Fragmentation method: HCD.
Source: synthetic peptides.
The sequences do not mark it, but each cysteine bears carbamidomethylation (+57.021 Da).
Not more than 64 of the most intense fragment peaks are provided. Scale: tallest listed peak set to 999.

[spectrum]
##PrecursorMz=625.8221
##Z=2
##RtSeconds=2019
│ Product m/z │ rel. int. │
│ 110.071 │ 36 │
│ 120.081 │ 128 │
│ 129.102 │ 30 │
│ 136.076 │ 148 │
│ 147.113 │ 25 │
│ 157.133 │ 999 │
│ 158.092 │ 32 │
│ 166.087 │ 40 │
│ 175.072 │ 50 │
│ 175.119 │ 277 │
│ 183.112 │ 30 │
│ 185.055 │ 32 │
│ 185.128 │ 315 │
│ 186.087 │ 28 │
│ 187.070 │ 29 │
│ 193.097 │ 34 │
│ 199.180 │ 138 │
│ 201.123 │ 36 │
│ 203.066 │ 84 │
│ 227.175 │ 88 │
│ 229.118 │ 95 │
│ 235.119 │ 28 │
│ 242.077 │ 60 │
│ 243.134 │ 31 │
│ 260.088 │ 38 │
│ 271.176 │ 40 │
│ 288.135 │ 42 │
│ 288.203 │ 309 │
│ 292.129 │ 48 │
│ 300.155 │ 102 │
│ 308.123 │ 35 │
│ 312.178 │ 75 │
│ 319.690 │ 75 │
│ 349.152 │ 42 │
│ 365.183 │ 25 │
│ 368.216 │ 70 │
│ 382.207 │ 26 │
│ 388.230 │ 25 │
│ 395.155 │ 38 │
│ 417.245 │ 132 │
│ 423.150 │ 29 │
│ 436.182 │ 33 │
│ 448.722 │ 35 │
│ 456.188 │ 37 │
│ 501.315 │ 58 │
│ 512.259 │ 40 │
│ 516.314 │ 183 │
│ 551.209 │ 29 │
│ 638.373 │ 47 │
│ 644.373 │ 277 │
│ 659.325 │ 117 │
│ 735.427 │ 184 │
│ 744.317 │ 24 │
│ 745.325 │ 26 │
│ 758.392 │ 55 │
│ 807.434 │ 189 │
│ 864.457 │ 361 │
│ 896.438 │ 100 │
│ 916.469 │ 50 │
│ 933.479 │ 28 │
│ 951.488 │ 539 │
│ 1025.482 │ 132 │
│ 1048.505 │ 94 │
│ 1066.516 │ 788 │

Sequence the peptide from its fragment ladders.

The precursor ion at m/z 625.8221 carries charge 2+, so its neutral mass is 1249.630 Da.

y ions: C-terminus first, starting mass water plus a proton (19.018):
y1 175.119: +156.101 = R
y2 288.203: +113.084 = L/I
y3 417.245: +129.042 = E
y4 516.314: +99.069 = V
y5 644.373: +128.059 = Q
y6 807.434: +163.061 = Y
y7 864.457: +57.023 = G
y8 951.488: +87.031 = S
y9 1066.516: +115.028 = D
Step from the last y ion to MH+: 184.12 = tentatively A + L/I, order unknown

The b ions, taken from the N-terminus, build up from a proton (1.007):
b2 185.128: +184.121 = tentatively A + L/I, order unknown
b3 300.155: +115.027 = D

These singly charged ions give only part of the sequence: {184.121}DSGYQVELR. Each L may be isoleucine.

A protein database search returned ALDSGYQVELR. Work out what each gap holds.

- AL: calculated 184.121, observed 184.121
Its calculated mass is 1249.630 Da, and the precursor gives 1249.630.

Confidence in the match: 99%
What each peak is:
a2: 157.133
y9: 1066.516
y8: 951.488
y7: 864.457
b2: 185.128
y2: 288.203
y5: 644.373
y1: 175.119
y6: 807.434
y4: 516.314
immonium Y: 136.076
y3: 417.245
b3: 300.155
int. LD: 229.118
y9-H2O: 1048.505
int. DS: 203.066
int. DSG-H2O: 242.077
int. DS-CO: 175.072
int. YQ: 292.129
int. GYQ: 349.152
y2-NH3: 271.176
int. DSG: 260.088
int. LD-CO: 201.123
int. SGY: 308.123
int. SGYQ: 436.182
y1-NH3: 158.092
int. DS-H2O: 185.055
int. EL: 243.134
int. DSGY: 423.150
y8-H2O: 933.479